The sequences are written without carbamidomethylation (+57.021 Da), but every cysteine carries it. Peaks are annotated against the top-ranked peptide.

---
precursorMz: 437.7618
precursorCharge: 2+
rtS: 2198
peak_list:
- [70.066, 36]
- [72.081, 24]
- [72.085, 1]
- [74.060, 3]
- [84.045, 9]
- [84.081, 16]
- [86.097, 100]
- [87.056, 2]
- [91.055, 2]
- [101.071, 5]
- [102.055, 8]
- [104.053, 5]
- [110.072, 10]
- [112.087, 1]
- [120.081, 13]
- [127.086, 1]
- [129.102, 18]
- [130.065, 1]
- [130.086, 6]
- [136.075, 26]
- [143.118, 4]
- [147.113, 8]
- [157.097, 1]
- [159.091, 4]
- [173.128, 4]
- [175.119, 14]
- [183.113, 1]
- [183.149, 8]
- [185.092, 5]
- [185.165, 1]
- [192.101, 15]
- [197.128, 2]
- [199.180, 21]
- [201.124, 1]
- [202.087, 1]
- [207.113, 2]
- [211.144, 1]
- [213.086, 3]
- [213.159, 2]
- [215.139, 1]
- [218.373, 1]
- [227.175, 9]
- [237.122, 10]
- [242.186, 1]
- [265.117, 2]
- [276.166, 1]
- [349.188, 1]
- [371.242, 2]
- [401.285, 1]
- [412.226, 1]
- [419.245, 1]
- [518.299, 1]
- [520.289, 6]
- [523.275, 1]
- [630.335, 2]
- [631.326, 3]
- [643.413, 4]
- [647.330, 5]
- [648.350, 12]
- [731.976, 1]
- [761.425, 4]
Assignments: y1 +R 175.119; y3 +ML 419.245; y4 +T 520.289; y5 +Q 648.350; y6 +L 761.425; b2 +IL 227.175; y5-18 630.335; y5-17 631.326; a2 199.180; imm T 74.060; imm Q-17 84.045; imm L/I 86.097; imm Q 101.071; imm M 104.053; imm R-17 112.087
Suggested sequence: ILQTMLR (99%)
PTMs: none
Precursor error: -1.8 ppm
Intensity explained: 43%
Bonds covered: 5 of 6
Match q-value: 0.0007
Protein: Integrator complex subunit 4 (INTS4, Q96HW7)
Organism: Homo sapiens
Neutral mass: 873.509 Da

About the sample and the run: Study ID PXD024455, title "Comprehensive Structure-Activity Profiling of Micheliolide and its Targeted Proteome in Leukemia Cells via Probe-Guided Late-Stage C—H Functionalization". The sample originates from Homo sapiens. Experimental condition: strain: M9-ENL1; material: cell lysate; extract: neutravidin pull-down with biotinylated micheliolide probe. Proteolysis was carried out with trypsin. Fragment spectra were generated by HCD and measured on Q Exactive Plus.